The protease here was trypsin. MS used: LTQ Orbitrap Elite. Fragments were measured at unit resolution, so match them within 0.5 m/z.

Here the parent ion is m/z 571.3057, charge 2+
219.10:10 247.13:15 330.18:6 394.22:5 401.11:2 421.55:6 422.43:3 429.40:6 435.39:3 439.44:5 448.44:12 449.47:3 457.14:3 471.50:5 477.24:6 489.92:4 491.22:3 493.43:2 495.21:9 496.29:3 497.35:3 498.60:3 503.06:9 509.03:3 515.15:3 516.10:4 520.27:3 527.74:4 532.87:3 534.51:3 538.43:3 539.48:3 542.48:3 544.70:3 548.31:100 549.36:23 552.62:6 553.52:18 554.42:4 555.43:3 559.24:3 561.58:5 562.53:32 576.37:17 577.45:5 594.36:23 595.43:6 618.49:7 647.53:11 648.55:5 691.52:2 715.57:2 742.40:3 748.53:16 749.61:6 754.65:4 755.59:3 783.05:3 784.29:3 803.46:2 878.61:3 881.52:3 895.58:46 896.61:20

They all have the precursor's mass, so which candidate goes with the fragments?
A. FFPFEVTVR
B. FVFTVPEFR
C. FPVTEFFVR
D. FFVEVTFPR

Choose B, FVFTVPEFR. A count of matched b and y ions gives 2 for A, 11 for B, 3 for C and 4 for D.

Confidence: secure
Labelled peaks: [(548.31, "y4"), (647.53, "y5"), (748.53, "y6"), (895.58, "y7"), (448.44, "y7^2"), (247.13, "b2"), (394.22, "b3"), (495.21, "b4"), (594.36, "b5"), (691.52, "b6"), (477.24, "b4-H2O"), (576.37, "b5-H2O"), (219.10, "a2"), (562.53, "precursor-H2O^2"), (496.29, "b4 isotope"), (549.36, "y4 isotope"), (577.45, "b5-H2O isotope"), (595.43, "b5 isotope"), (648.55, "y5 isotope"), (749.61, "y6 isotope"), (896.61, "y7 isotope")]